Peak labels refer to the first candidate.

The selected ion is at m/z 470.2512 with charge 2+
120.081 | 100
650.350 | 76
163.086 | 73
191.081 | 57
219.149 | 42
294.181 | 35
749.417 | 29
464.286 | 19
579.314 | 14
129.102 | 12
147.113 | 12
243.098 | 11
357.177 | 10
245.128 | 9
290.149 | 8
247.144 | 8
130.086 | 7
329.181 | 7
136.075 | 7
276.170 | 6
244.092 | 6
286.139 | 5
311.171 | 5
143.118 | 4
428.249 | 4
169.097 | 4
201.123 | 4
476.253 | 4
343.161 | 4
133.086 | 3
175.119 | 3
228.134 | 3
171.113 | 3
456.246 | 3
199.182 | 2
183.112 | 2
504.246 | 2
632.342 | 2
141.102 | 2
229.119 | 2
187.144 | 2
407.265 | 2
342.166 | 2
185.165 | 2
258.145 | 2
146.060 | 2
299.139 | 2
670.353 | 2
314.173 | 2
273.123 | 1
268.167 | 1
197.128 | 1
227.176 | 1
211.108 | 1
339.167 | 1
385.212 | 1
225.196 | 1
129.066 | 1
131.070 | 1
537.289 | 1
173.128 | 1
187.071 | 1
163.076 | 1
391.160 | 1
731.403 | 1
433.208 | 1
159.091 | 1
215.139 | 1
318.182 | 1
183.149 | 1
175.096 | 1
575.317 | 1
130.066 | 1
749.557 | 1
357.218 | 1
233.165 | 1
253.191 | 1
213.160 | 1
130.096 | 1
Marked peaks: y(1) (175.119), y(2) (290.149), b(3) (329.181), b(5) (579.314), b(6) (650.350), y(2)-NH3 (273.123), b(3)-H2O (311.171), b(6)-H2O (632.342)
Top candidate: NTLHIADR (confidence 30%) or GVGFGDIFK (confidence 20%)
Another sequence also explains some of the peaks.
Neutral mass: 938.488 Da

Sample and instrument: The sample was sourced from Homo sapiens. Protease for the digest: trypsin. MS2 fragmentation method: HCD.